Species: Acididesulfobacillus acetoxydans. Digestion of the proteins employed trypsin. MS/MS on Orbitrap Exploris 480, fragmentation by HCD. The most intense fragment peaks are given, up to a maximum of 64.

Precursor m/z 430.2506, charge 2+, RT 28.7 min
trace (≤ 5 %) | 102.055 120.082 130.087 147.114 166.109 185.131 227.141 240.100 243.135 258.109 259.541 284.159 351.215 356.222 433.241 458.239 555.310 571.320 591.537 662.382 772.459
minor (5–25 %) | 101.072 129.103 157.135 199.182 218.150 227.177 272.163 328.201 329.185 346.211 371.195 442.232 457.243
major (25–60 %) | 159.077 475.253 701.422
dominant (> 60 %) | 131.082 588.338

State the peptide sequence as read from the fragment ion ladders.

The neutral mass is 858.487 Da for the 2+ precursor at m/z 430.2506.

The y series goes from the C-terminus, and its starting value is water plus a proton (19.018):
y1 147.114: +128.096 = K
y2 218.150: +71.036 = A
y3 346.211: +128.061 = Q
y4 475.253: +129.042 = E
y5 588.338: +113.085 = L/I
y6 701.422: +113.084 = L/I
y7 772.459: +71.037 = A
Last y ion to MH+: 87.03 = S

b ladder as read from the N-terminus, with a proton (1.007) as the base:
b2 159.077: +158.070 = a gap, perhaps A + S, or G + T
b3 272.163: +113.086 = L/I

The matching peptide is SAIIEQAK; 858.481 Da is its calculated mass. The mass differences alone cannot distinguish L from I.

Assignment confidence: almost certain
Annotation:
- 588.34: y5
- 131.08: a2
- 701.42: y6
- 475.25: y4
- 159.08: b2
- 199.18: int II-CO
- 457.24: y4-H2O
- 272.16: b3
- 346.21: y3
- 218.15: y2
- 371.20: int IEQ
- 442.23: int IEQA
- 157.14: int AI-CO
- 328.20: y3-H2O
- 227.18: int II
- 329.19: y3-NH3
- 129.10: y1-H2O
- 101.07: imm(Q)
- 147.11: y1
- 351.22: y6(2+)
- 772.46: y7
- 240.10: int EQ-H2O
- 243.14: int IE
- 356.22: int IIE
- 258.11: int EQ
- 185.13: int AI
- 130.09: y1-NH3
- 102.06: imm(E)